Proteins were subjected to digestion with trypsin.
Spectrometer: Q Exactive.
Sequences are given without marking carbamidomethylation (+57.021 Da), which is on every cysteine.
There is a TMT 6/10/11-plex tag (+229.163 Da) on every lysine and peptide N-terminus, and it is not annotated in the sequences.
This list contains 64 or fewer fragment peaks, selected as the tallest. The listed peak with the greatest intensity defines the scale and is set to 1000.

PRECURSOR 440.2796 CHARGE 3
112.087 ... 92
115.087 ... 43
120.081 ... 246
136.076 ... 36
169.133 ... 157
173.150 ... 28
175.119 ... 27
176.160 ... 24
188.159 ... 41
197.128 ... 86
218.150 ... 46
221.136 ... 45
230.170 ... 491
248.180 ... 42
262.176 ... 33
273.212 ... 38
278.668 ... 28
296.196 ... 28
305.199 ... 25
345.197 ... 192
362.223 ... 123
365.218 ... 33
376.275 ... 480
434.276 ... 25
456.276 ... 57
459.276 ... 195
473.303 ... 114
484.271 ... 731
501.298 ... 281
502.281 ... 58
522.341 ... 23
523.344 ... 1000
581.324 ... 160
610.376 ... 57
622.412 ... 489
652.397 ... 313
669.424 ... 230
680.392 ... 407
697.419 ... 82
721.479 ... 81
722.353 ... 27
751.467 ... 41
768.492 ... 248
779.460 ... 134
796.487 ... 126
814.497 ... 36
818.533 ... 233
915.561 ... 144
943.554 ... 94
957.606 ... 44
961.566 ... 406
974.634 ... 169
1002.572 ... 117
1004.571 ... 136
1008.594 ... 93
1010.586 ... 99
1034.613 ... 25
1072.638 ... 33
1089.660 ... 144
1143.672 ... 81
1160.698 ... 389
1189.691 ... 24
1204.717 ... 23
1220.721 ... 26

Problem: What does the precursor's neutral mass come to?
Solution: It comes to 1317.817 Da, via (m/z − 1.00728) × 3.

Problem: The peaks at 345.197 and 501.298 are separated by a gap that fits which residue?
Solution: The distance between the peaks is 156.101, which fits the residue mass of arginine (R), 156.101.

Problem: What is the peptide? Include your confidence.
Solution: DRPVVFK 99%

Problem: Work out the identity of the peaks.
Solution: 112.09 [R-NH3 immonium] | 120.08 [F immonium] | 169.13 [int(PV-CO)] | 197.13 [int(PV)] | 230.17 [intact tag] | 262.18 [y2++] | 296.20 [int(PVV)] | 345.20 [b1+] | 376.28 [y1+] | 434.28 [p-H2O+++] | 473.30 [a2+] | 484.27 [b2-NH3+] | 501.30 [b2+] | 523.34 [y2+] | 581.32 [b3-NH3+] | 622.41 [y3+] | 669.42 [a4+] | 680.39 [b4-NH3+] | 697.42 [b4+] | 721.48 [y4+] | 768.49 [a5+] | 779.46 [b5-NH3+] | 796.49 [b5+] | 818.53 [y5+] | 915.56 [a6+] | 943.55 [b6+] | 957.61 [y6-NH3+] | 974.63 [y6+]

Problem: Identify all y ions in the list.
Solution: y1, y2, y3, y4, y5 and y6.

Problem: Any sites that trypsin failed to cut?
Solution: Missed sites: 0.